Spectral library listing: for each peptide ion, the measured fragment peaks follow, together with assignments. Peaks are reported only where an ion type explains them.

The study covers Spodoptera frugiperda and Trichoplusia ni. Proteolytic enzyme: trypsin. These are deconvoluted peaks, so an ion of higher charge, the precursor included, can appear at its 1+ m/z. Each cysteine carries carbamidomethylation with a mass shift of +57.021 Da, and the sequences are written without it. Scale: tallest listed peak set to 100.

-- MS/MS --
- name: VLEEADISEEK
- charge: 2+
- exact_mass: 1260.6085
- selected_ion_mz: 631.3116
         m/z    intensity        label
     185.165          100          a2+
     213.160           38          b2+
     492.230           36          y4+
    1049.463           23          y9+
     605.314           18          y5+
     791.378           16          y7+
     276.156           16          y2+
     920.420           15          y8+
     215.139           12 LE-CO internal
     258.145           12      y2-H2O+
     720.342           12          y6+
     243.134           12  LE internal
     387.187           11      y3-H2O+
     259.092            9  EE internal
     241.082            9 EE-H2O internal
     147.113            9          y1+
    1031.452            8      y9-H2O+
     129.102            7      y1-H2O+
     405.198            7          y3+
     217.082            6  SE internal
     445.155            6 EEAD internal
     312.119            5 EEA-H2O internal
     346.124            5 SEE internal
     316.114            5 EAD internal
     201.123            5  IS internal
     231.097            5 EE-CO internal
    1162.547            5         y10+
     902.407            4      y8-H2O+
     130.086            4      y1-NH3+
     474.219            4      y4-H2O+
     298.102            4 EAD-H2O internal
     342.203            4          b3+
     229.118            3  DI internal
     187.071            3  AD internal
     330.130            3 EEA internal
     372.178            3 LEE internal
     328.114            2 SEE-H2O internal
Reliability: 0.99